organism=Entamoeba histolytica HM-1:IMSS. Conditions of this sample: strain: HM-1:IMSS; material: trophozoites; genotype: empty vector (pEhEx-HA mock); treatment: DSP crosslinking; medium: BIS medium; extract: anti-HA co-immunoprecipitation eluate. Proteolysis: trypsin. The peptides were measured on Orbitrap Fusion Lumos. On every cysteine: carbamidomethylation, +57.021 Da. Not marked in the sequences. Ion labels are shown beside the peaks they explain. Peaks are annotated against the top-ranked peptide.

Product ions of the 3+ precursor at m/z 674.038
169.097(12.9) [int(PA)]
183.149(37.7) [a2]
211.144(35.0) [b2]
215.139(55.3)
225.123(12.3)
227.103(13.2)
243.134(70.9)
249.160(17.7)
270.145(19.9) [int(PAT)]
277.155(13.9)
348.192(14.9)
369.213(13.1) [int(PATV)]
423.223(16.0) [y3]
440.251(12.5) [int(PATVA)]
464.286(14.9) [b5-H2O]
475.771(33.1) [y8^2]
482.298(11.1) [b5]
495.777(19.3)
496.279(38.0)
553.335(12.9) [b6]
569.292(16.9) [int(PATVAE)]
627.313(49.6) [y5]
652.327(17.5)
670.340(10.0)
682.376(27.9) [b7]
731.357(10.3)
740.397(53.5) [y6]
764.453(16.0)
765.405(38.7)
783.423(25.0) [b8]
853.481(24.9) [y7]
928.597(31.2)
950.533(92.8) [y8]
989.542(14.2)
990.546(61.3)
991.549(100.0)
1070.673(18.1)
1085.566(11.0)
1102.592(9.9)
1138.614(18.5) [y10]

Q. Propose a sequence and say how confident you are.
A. IPATVAETVSTPLLGFFEK, 99%